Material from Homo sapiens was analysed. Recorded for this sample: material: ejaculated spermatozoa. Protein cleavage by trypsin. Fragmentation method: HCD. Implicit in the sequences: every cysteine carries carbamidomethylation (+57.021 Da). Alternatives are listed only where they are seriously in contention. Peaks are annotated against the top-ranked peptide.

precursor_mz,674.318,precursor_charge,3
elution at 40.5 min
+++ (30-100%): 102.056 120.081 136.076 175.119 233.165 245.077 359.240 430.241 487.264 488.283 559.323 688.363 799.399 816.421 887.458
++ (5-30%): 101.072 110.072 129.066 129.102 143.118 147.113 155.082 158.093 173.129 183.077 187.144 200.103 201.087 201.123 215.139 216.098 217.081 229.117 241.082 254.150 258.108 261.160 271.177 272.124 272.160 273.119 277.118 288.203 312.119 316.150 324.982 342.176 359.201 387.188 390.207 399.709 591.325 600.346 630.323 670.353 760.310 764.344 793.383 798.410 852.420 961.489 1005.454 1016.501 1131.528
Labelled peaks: 101.07 immonium Q; 102.06 immonium E; 120.08 immonium F; 158.09 y1-NH3; 175.12 y1; 183.08 internal EA-H2O; 200.10 internal AQ; 201.09 internal EA; 217.08 internal DT; 229.12 internal LD; 233.17 a2; 245.08 internal DE; 254.15 internal TGL-H2O; 258.11 internal QE; 261.16 b2; 271.18 y2-NH3; 272.12 internal AEA; 272.16 internal TGL; 277.12 internal FE; 288.20 y2; 359.24 y3; 390.21 b3; 399.71 y7-H2O^2+; 488.28 y4; 559.32 y5; 670.35 y6-H2O; 688.36 y6; 760.31 b7-NH3; 798.41 y7-H2O; 799.40 y7-NH3; 816.42 y7; 887.46 y8; 1005.45 b9; 1016.50 y9; 1131.53 y10
Ranked matches:
1. LFENDTGLDEAQEAEAIR (confidence 99%)
Modified residues: none
Chemical formula: C85H133N23O34
Calculated mass: 2019.9385 Da
Protein: Zinc finger MYND domain-containing protein 12 (ZMYND12, Q9H0C1)
Protein positions: 269-286
Organism: Homo sapiens
Precursor neutral mass: 2019.932 Da
Apparently also in the isolation window: SLDAPSWPGVYR (2+, m/z 674.34): 201.12 b2; 316.15 b3; 387.19 b4; 591.33 y5; 961.49 y8